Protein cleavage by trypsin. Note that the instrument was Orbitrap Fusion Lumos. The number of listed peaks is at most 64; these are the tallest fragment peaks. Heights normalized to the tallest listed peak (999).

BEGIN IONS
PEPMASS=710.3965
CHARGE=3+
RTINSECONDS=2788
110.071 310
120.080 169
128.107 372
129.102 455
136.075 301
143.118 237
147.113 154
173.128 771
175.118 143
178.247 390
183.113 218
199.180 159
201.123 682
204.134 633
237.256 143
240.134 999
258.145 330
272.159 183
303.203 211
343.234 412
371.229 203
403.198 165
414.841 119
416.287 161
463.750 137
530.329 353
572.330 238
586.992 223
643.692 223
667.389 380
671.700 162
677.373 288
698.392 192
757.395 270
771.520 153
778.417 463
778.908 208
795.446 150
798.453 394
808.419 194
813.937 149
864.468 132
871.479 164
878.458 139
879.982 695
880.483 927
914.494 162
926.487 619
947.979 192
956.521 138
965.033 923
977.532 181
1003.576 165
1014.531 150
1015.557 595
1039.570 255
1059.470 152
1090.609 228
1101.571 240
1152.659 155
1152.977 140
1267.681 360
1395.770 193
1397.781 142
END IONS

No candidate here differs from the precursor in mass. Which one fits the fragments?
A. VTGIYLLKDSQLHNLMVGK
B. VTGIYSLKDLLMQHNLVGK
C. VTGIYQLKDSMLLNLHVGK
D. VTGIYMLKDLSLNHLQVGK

Chosen: B (VTGIYSLKDLLMQHNLVGK). Looking at matched b and y ions, we get 13 for A, 23 for B, 11 for C and 12 for D.

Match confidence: confident, 99%
Marked peaks: 110.07 immonium H, 129.10 y(1)-H2O, 136.08 immonium Y, 147.11 y(1), 173.13 a(2), 183.11 b(2)-H2O, 201.12 b(2), 204.13 y(2), 240.13 b(3)-H2O, 258.15 b(3), 272.16 internal TGI, 303.20 y(3), 343.23 a(4), 371.23 b(4), 416.29 y(4), 463.75 y(8) 2+, 530.33 y(5), 643.69 y(17) 3+, 667.39 y(6), 677.37 y(18) 3+, 698.39 y(12) 2+, 778.42 y(7)-NH3, 795.45 y(7), 798.45 y(14) 2+, 879.98 y(15) 2+, 880.48 y(15) 2+ M+1, 926.49 y(8), 956.52 y(17)-NH3 2+, 965.03 y(17) 2+, 977.53 b(9), 1015.56 y(18) 2+, 1039.57 y(9), 1090.61 b(10), 1152.66 y(10), 1267.68 y(11), 1395.77 y(12)